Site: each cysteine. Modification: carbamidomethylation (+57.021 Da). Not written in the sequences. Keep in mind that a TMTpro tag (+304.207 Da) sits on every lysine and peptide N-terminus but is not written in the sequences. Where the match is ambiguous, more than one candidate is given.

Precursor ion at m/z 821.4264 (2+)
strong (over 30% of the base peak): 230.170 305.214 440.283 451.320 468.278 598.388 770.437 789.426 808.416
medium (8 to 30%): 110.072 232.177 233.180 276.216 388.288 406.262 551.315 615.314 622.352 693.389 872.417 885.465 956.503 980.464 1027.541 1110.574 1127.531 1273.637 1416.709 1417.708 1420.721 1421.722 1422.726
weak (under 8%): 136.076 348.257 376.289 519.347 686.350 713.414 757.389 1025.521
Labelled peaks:
* 451.32 = y(1)
* 598.39 = y(2)
* 713.41 = y(3)
* 770.44 = y(4)
* 885.47 = y(5)
* 956.50 = y(6)
* 1027.54 = y(7)
* 468.28 = b(1)
* 615.31 = b(2)
* 686.35 = b(3)
* 757.39 = b(4)
* 872.42 = b(5)
* 1110.57 = y(8)-CH4SO
* 551.32 = b(2)-CH4SO
* 622.35 = b(3)-CH4SO
* 693.39 = b(4)-CH4SO
* 808.42 = b(5)-CH4SO
* 980.46 = b(7)-CH4SO
* 1127.53 = b(8)-CH4SO
* 440.28 = a(1)
* 789.43 = precursor-CH4SO++
* 136.08 = immonium Y
* 305.21 = cleaved tag
Peptide call: YM[Oxidation]AADGDFK, firm
Modifications: oxidation on M2
Molecular formula: C61[13C]14H114N12[15N]4O22S
Calculated mass: 1640.8365 Da
Precursor mass error: +1.0 ppm
Share of listed intensity explained: 72%
Protein: Galectin-1 (LGALS1, P09382)
Taxon: Homo sapiens
Neutral mass: 1640.838 Da
Termini: one end was not made by the enzyme
Order taken from the database: none

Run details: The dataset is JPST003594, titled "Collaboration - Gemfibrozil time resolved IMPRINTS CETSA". Sample from Homo sapiens. Sample details: strain: PC3; fraction: 8. Digested with trypsin. Tandem mass spectra were obtained on Q Exactive by means of HCD fragmentation.